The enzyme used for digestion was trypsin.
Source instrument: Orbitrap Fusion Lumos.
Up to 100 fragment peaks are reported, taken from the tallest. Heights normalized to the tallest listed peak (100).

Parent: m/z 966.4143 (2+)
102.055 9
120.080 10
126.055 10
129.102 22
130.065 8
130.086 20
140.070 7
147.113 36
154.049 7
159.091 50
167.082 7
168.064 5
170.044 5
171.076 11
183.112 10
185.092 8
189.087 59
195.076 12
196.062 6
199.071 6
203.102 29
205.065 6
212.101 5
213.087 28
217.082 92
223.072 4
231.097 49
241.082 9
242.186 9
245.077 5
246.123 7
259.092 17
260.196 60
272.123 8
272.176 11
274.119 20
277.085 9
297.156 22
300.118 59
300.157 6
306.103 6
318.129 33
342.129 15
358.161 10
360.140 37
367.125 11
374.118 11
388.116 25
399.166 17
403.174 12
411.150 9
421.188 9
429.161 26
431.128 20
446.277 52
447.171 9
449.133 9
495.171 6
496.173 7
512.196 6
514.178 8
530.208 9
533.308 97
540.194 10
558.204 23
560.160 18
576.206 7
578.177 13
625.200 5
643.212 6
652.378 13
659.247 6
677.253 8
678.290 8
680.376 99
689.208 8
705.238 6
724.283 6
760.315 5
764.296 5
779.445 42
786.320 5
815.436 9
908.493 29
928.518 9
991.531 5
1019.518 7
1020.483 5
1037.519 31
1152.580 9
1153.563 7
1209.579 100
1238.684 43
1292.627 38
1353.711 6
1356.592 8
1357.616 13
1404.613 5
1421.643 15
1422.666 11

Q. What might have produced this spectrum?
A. SETEEM(+15.99)GDEEVFSWLK [firm]

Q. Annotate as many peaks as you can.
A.
mz,ion
102.055,imm E
120.080,imm F
129.102,y1-H2O
130.086,y1-NH3
147.113,y1
159.091,imm W
189.087,a2
199.071,b2-H2O
203.102,internal ET-CO
205.065,internal M(+15.99)G
213.087,internal ET-H2O
217.082,b2
231.097,internal ET
241.082,internal EE-H2O
242.186,y2-H2O
245.077,internal DE
246.123,internal SW-CO
259.092,internal EE
260.196,y2
274.119,internal SW
277.085,internal EM(+15.99)
300.118,b3-H2O
318.129,b3
342.129,internal ETE-H2O
358.161,internal EEV
360.140,internal ETE
374.118,internal DEE
403.174,internal FSW-H2O
421.188,internal FSW
429.161,b4-H2O
446.277,y3
447.171,b4
449.133,internal EM(+15.99)GD
533.308,y4
558.204,b5-H2O
659.247,b6-CH4SO
680.376,y5
705.238,b6-H2O
779.445,y6
908.493,y7
1019.518,y8-H2O
1037.519,y8
1209.579,y10